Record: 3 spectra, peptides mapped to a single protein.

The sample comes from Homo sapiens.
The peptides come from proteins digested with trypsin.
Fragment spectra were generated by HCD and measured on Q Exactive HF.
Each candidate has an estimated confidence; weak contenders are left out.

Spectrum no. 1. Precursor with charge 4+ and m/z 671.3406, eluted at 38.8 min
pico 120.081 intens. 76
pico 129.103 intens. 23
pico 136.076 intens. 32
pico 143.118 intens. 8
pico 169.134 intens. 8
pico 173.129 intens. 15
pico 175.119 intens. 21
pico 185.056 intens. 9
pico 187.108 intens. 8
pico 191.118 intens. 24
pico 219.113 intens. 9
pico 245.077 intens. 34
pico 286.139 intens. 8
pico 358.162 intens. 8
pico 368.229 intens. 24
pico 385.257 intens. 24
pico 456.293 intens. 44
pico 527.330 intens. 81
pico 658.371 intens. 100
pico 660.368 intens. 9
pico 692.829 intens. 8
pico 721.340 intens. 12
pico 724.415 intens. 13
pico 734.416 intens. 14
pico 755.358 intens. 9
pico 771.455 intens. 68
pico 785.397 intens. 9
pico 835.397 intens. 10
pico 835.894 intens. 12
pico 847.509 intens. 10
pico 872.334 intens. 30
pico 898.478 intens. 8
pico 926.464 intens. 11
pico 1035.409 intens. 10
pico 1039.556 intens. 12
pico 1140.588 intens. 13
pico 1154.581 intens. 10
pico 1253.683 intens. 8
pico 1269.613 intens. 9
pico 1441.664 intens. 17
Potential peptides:
  FGGVLHLSDLDDDGLDEIIMAAPLR 99%
Peak labels:
pico 120.081 intens. 76 <F immonium>
pico 129.103 intens. 23 <?>
pico 136.076 intens. 32 <?>
pico 143.118 intens. 8 <?>
pico 169.134 intens. 8 <?>
pico 173.129 intens. 15 <?>
pico 175.119 intens. 21 <y1>
pico 185.056 intens. 9 <?>
pico 187.108 intens. 8 <?>
pico 191.118 intens. 24 <?>
pico 219.113 intens. 9 <?>
pico 245.077 intens. 34 <internal DE>
pico 286.139 intens. 8 <internal DGL>
pico 358.162 intens. 8 <internal LDE>
pico 368.229 intens. 24 <y3-NH3>
pico 385.257 intens. 24 <y3>
pico 456.293 intens. 44 <y4>
pico 527.330 intens. 81 <y5>
pico 658.371 intens. 100 <y6>
pico 660.368 intens. 9 <?>
pico 692.829 intens. 8 <b13++>
pico 721.340 intens. 12 <b14++>
pico 724.415 intens. 13 <b7>
pico 734.416 intens. 14 <?>
pico 755.358 intens. 9 <?>
pico 771.455 intens. 68 <y7>
pico 785.397 intens. 9 <?>
pico 835.397 intens. 10 <b16++>
pico 835.894 intens. 12 <b16++ iso1>
pico 847.509 intens. 10 <?>
pico 872.334 intens. 30 <?>
pico 898.478 intens. 8 <a9>
pico 926.464 intens. 11 <b9>
pico 1035.409 intens. 10 <?>
pico 1039.556 intens. 12 <b10>
pico 1140.588 intens. 13 <?>
pico 1154.581 intens. 10 <b11>
pico 1253.683 intens. 8 <?>
pico 1269.613 intens. 9 <b12>
pico 1441.664 intens. 17 <b14>

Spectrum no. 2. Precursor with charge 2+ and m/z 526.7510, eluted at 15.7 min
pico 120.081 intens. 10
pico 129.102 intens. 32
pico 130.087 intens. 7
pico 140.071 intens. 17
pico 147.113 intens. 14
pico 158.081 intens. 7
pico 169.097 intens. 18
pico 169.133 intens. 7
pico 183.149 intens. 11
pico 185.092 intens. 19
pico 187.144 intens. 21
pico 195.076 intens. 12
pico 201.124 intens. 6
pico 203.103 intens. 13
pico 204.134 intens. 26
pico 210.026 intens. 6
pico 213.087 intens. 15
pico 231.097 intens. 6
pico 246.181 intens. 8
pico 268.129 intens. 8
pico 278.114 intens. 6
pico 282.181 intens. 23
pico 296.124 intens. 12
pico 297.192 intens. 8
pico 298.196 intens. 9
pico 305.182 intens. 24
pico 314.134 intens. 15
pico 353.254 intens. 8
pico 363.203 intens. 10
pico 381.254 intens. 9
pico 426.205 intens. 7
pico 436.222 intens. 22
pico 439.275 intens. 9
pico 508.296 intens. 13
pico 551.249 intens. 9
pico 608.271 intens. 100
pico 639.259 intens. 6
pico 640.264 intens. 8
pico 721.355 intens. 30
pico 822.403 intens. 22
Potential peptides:
  ETTLGDMTGK 99%
Peak labels:
pico 120.081 intens. 10 <?>
pico 129.102 intens. 32 <y1-H2O>
pico 130.087 intens. 7 <y1-NH3>
pico 140.071 intens. 17 <?>
pico 147.113 intens. 14 <y1>
pico 158.081 intens. 7 <?>
pico 169.097 intens. 18 <?>
pico 169.133 intens. 7 <?>
pico 183.149 intens. 11 <?>
pico 185.092 intens. 19 <?>
pico 187.144 intens. 21 <?>
pico 195.076 intens. 12 <?>
pico 201.124 intens. 6 <?>
pico 203.103 intens. 13 <a2>
pico 204.134 intens. 26 <y2>
pico 210.026 intens. 6 <?>
pico 213.087 intens. 15 <b2-H2O>
pico 231.097 intens. 6 <b2>
pico 246.181 intens. 8 <?>
pico 268.129 intens. 8 <?>
pico 278.114 intens. 6 <?>
pico 282.181 intens. 23 <?>
pico 296.124 intens. 12 <y6-NH3++>
pico 297.192 intens. 8 <?>
pico 298.196 intens. 9 <?>
pico 305.182 intens. 24 <y3>
pico 314.134 intens. 15 <b3-H2O>
pico 353.254 intens. 8 <?>
pico 363.203 intens. 10 <?>
pico 381.254 intens. 9 <?>
pico 426.205 intens. 7 <?>
pico 436.222 intens. 22 <y4>
pico 439.275 intens. 9 <?>
pico 508.296 intens. 13 <?>
pico 551.249 intens. 9 <y5>
pico 608.271 intens. 100 <y6>
pico 639.259 intens. 6 <?>
pico 640.264 intens. 8 <?>
pico 721.355 intens. 30 <y7>
pico 822.403 intens. 22 <y8>

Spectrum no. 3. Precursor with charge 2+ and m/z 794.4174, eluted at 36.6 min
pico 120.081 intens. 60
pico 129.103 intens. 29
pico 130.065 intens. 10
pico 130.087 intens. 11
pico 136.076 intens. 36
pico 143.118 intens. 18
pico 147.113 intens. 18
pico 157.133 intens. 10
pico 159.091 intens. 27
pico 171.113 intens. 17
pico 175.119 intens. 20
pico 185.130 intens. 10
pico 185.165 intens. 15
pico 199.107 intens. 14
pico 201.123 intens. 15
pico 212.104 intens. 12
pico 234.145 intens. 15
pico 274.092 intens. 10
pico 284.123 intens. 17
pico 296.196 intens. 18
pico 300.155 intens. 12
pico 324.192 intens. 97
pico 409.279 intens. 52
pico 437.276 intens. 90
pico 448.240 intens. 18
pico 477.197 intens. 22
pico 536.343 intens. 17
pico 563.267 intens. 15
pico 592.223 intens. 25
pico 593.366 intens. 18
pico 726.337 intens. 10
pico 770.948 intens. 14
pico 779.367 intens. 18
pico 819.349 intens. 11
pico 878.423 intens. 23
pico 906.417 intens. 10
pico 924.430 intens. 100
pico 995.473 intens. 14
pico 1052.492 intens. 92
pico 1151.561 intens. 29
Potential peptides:
  (-17.03)-QVLLVGAPTYDDVSK 99%
Peak labels:
pico 120.081 intens. 60 <?>
pico 129.103 intens. 29 <y1-H2O>
pico 130.065 intens. 10 <?>
pico 130.087 intens. 11 <y1-NH3>
pico 136.076 intens. 36 <Y immonium>
pico 143.118 intens. 18 <?>
pico 147.113 intens. 18 <y1>
pico 157.133 intens. 10 <?>
pico 159.091 intens. 27 <?>
pico 171.113 intens. 17 <internal PT-CO>
pico 175.119 intens. 20 <?>
pico 185.130 intens. 10 <?>
pico 185.165 intens. 15 <?>
pico 199.107 intens. 14 <internal PT>
pico 201.123 intens. 15 <?>
pico 212.104 intens. 12 <?>
pico 234.145 intens. 15 <y2>
pico 274.092 intens. 10 <?>
pico 284.123 intens. 17 <?>
pico 296.196 intens. 18 <a3>
pico 300.155 intens. 12 <?>
pico 324.192 intens. 97 <b3>
pico 409.279 intens. 52 <a4>
pico 437.276 intens. 90 <b4>
pico 448.240 intens. 18 <y4>
pico 477.197 intens. 22 <internal PTYD>
pico 536.343 intens. 17 <b5>
pico 563.267 intens. 15 <y5>
pico 592.223 intens. 25 <internal PTYDD>
pico 593.366 intens. 18 <b6>
pico 726.337 intens. 10 <y6>
pico 770.948 intens. 14 <?>
pico 779.367 intens. 18 <?>
pico 819.349 intens. 11 <?>
pico 878.423 intens. 23 <?>
pico 906.417 intens. 10 <y8-H2O>
pico 924.430 intens. 100 <y8>
pico 995.473 intens. 14 <y9>
pico 1052.492 intens. 92 <y10>
pico 1151.561 intens. 29 <y11>

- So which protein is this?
  Phosphatidylinositol-glycan-specific phospholipase D (GPLD1, P80108).

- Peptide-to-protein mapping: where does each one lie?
  QVLLVGAPTYDDVSK (664-678), FGGVLHLSDLDDDGLDEIIMAAPLR (718-742), ETTLGDMTGK (765-774).

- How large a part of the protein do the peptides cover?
  50 of its 840 residues (6%).